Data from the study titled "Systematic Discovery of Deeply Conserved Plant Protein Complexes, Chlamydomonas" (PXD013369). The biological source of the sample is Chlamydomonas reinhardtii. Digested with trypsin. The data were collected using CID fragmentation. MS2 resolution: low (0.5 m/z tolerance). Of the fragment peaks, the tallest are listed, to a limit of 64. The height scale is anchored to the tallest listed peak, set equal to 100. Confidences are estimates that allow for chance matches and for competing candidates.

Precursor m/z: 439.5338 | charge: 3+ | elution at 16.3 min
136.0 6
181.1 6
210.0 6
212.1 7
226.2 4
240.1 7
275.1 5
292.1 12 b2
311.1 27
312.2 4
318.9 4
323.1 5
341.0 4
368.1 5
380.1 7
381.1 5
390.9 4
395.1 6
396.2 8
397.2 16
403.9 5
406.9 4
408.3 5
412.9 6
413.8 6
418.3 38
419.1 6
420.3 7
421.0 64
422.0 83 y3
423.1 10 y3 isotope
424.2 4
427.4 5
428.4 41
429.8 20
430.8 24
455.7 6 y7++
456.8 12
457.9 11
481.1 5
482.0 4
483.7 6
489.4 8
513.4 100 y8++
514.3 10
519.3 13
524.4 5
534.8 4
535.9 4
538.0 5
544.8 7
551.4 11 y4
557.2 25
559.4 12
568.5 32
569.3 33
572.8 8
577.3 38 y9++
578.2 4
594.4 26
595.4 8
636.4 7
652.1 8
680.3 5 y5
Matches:
- YQDMVEEM[+15.9949]KK (almost certain, 98%)
PTMs: oxidation on M8; Molecular formula: C55H89N13O20S2; Matched intensity: 30%; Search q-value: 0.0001; Protein: 14-3-3-like protein (erb14, Q7X7A7); Location: 23-32